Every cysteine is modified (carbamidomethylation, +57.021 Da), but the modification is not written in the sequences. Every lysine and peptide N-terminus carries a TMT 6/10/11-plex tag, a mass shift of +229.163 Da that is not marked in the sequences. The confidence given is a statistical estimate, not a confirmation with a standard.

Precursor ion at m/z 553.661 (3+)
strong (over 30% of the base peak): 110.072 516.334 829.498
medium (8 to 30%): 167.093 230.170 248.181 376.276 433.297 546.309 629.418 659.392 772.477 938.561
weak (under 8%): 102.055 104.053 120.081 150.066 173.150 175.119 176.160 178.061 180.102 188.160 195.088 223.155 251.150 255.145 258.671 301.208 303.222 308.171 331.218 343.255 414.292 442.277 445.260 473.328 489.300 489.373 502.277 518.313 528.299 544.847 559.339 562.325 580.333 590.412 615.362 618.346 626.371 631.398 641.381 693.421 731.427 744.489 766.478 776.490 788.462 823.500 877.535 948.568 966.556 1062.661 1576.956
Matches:
* TNTLLGHLM[Oxidation]GK (very high)
Molecular formula: C67[13C]8H129N17[15N]2O20S
Matched intensity: 82%
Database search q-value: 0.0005
Protein: Laminin subunit alpha-5 (LAMA5, O15230)
Protein positions: 266-276
Precursor neutral mass: 1657.961 Da
Residues the ladder does not order: none
Fragment annotation: 110.072: imm H | 516.334: y(3)-64 | 829.498: b(6) | 230.170: intact tag | 659.392: b(4) | 546.309: b(3) | 629.418: y(4)-64 | 433.297: y(2) | 772.477: b(5) | 167.093: int GH-28 | 938.561: a(7) | 376.276: y(1) | 631.398: a(4) | 195.088: int GH | 966.556: b(7) | 331.218: b(1) | 580.333: y(3) | 518.313: a(3) | 223.155: int HL-28 | 445.260: b(2) | 823.500: y(6)-64 | 251.150: int HL | 693.421: y(4) | 308.171: int LGH | 303.222: a(1) | 641.381: b(4)-18 | 528.299: b(3)-18 | 766.478: y(5)-64 | 104.053: imm M | 562.325: y(3)-18

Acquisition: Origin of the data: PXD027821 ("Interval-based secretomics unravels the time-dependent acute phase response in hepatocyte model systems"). This sample is of Homo sapiens origin. Secretomes dried, processed by SP3, digested with trypsin/LysC, TMT-labelled, pooled, high-pH reversed-phase fractionated into 8 fractions; nanoLC C18 50 cm, DDA on Q Exactive Plus or Orbitrap Fusion Lumos. Protein digestion was performed with trypsin.